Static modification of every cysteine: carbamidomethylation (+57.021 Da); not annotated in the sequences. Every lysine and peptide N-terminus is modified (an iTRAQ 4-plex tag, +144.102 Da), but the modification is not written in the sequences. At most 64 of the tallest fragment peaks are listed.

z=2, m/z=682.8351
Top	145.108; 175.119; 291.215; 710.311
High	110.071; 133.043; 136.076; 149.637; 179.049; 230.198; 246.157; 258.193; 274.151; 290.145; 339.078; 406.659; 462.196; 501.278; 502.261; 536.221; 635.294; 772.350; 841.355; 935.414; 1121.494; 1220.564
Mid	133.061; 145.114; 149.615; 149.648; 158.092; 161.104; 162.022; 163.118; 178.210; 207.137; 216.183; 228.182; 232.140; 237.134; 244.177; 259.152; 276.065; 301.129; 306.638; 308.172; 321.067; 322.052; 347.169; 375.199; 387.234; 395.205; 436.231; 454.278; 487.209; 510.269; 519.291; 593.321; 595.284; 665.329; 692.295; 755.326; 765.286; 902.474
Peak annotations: 175.119 (y1), 536.221 (y4), 635.294 (y5), 772.350 (y6), 935.414 (y7), 1121.494 (y8), 244.177 (b1), 593.321 (b3), 158.092 (y1-NH3), 755.326 (y6-NH3), 216.183 (a1), 487.209 (WYH internal), 110.071 (imm. H), 133.043 (imm. C(cam)), 136.076 (imm. Y), 145.108 (intact tag)
Sequence: VWYHVCSNR, secure, 99%
Molecular formula: C58[13C]3H89N18[15N]O15S
Calculated mass: 1363.6577 Da
Precursor error: -1.5 ppm
Backbone bonds with an ion: 6 of 8
Source protein: ATP-dependent RNA helicase DDX1 (Ddx1, Q91VR5)
Protein positions: 626-634

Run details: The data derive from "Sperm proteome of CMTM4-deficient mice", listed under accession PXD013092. The biological material was derived from Mus musculus. The sample: material: sperm; itraq mix: Cmtm4 knockout and wild type. Digestion protease: trypsin. Recorded on Q Exactive.